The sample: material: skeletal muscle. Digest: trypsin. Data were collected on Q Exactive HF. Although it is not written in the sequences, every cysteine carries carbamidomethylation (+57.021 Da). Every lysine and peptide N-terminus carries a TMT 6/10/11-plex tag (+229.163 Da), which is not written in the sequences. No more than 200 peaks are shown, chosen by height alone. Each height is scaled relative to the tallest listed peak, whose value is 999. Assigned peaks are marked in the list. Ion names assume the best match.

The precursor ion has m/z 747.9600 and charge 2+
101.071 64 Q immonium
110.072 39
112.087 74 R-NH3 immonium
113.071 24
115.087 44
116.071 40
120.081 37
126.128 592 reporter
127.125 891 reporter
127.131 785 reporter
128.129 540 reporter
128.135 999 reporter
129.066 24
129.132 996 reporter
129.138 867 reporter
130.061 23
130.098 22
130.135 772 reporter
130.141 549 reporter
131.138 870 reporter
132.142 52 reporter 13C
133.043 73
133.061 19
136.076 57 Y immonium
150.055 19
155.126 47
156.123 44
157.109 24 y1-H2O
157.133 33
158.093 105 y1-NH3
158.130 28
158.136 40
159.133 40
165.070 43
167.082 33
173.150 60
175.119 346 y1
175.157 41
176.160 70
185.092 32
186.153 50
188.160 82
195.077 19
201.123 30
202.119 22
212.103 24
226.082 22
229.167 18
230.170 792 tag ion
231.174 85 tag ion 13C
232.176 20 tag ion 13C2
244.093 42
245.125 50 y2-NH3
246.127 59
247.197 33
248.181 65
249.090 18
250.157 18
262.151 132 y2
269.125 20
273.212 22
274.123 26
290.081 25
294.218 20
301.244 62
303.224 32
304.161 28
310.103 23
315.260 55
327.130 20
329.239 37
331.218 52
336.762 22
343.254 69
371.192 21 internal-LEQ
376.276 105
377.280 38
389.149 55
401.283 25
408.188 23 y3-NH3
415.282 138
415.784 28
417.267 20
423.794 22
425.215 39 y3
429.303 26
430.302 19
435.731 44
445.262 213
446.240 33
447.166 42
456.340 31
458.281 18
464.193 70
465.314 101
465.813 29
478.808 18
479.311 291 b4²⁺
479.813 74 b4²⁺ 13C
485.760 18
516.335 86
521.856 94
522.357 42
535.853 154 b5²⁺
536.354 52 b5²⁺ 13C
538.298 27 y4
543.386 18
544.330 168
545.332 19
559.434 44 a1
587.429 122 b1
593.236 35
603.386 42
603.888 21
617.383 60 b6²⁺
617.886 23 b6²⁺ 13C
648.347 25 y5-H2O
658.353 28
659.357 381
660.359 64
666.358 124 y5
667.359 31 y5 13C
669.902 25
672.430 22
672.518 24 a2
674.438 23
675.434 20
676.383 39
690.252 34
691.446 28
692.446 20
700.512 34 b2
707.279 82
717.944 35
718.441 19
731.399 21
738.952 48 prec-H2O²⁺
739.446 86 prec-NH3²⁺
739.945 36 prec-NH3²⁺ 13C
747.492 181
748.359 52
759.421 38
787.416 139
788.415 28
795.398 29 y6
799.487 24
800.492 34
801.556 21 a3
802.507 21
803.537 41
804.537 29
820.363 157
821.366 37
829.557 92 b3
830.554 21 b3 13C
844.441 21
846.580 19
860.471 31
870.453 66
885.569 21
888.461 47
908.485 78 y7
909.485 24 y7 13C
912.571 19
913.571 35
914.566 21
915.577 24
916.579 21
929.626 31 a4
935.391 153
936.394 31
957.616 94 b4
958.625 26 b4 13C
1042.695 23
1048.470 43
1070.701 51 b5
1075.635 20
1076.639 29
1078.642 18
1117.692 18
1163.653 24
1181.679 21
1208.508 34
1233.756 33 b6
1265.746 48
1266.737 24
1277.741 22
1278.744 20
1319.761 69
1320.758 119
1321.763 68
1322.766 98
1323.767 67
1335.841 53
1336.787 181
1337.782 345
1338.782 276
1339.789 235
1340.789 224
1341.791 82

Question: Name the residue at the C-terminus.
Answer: The residue is arginine (R).

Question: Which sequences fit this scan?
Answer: KLEQLYSR (0.99)

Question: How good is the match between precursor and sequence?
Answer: Calculated m/z 747.9559 implies an error of +5.5 ppm.

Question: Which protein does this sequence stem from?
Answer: DCN1-like protein 2 (Dcun1d2, Q8BZJ7), residues 64 to 71.

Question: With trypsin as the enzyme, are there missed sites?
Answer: Total missed: 1 (after K1).

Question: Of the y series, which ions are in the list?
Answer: y1, y2, y3, y4, y5, y6 and y7.